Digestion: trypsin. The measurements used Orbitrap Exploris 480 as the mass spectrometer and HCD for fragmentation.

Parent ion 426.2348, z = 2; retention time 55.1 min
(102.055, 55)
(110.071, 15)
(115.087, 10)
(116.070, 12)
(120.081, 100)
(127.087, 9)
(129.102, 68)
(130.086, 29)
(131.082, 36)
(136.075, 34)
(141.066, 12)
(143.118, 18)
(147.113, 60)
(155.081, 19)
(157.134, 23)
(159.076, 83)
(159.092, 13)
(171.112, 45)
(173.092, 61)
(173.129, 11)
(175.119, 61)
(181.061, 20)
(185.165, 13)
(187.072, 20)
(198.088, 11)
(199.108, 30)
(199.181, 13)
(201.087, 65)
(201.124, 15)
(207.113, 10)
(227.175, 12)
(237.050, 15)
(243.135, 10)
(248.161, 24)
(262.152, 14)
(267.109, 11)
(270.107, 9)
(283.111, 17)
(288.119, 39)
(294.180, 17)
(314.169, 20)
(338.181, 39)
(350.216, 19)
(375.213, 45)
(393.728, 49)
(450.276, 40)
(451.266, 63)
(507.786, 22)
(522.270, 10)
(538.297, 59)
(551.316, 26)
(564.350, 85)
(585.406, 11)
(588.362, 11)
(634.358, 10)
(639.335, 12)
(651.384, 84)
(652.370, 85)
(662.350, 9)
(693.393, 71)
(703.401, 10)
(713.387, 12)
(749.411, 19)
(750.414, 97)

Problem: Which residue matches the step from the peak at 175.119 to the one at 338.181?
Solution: Here the gap is 163.062, a match for tyrosine (Y) with its residue mass of 163.063.

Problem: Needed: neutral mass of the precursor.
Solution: The m/z less the proton mass (1.00728), all multiplied by 2, is 850.455 Da.

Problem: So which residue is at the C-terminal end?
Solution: Arginine (R).

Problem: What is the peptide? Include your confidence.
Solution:
1) TGELLYR [0.99]

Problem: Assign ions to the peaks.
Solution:
175.119 → y1
338.181 → y2
451.266 → y3
564.350 → y4
693.393 → y5
750.414 → y6
159.076 → b2
288.119 → b3
141.066 → b2-H2O
270.107 → b3-H2O
131.082 → a2
102.055 → E immonium
136.075 → Y immonium

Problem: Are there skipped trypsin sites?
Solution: No, none.